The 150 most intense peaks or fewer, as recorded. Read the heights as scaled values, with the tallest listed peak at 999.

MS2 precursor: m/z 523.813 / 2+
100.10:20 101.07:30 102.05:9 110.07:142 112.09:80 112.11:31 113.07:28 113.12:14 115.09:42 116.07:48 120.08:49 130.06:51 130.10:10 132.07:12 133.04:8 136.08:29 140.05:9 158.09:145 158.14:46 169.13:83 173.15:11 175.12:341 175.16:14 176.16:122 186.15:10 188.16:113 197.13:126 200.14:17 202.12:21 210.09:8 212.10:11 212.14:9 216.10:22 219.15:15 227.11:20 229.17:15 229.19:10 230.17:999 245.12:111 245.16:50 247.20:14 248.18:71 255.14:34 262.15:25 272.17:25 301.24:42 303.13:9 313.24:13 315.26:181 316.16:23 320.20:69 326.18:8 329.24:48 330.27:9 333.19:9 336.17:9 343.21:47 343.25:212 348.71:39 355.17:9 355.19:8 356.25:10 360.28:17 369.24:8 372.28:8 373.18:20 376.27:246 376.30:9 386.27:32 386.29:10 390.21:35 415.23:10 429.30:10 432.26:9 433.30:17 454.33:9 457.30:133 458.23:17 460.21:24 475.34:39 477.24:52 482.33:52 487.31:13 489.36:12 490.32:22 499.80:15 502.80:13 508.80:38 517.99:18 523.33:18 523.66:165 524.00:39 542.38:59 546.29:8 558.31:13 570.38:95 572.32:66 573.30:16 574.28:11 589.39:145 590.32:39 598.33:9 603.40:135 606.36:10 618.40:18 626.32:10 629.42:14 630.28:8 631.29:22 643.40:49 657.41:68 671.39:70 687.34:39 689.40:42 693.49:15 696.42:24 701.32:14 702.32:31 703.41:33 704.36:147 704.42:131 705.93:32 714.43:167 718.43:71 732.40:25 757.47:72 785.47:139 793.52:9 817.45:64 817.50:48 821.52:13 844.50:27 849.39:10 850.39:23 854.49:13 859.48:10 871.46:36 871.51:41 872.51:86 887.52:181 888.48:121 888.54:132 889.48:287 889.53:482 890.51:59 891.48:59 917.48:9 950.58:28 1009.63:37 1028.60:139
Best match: [TMT6plex]-INISQSR - almost certain
Chemical formula: C41[13C]4H80N13[15N]O14 | Calculated mass: 1045.6083 Da | Bonds covered: 6 of 6 | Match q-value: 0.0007 | Source protein: Ribitol-5-phosphate transferase (NEMVEDRAFT_v1g220148, A7SZW6) | Position in protein: 34-40 | Species: Nematostella vectensis | Neutral mass: 1045.611 Da | Order taken from the database: none
Marked peaks: y1 = 175.12; y2 = 262.15; y3 = 390.21; y4 = 477.24; y5 = 590.32; y6 = 704.36; b1 = 343.25; b2 = 457.30; b3 = 570.38; b4 = 657.41; b5 = 785.47; y1-NH3 = 158.09; y2-NH3 = 245.12; y3-NH3 = 373.18; y4-NH3 = 460.21; y5-NH3 = 573.30; y6-NH3 = 687.34; b6-H2O = 854.49; a1 = 315.26; a2 = 429.30; a3 = 542.38; a4 = 629.42; a5 = 757.47; SQS internal = 303.13; imm Q = 101.07; imm R-NH3 = 112.09; intact tag = 230.17

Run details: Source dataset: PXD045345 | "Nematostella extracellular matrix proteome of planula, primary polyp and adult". Sample species: Nematostella vectensis. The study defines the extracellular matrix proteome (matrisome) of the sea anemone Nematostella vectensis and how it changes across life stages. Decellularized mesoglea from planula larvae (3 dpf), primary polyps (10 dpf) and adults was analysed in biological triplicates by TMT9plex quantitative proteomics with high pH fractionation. Sample details: material: decellularized mesoglea (extracellular matrix). Cleavage enzyme: trypsin. Analysis was carried out on Q Exactive.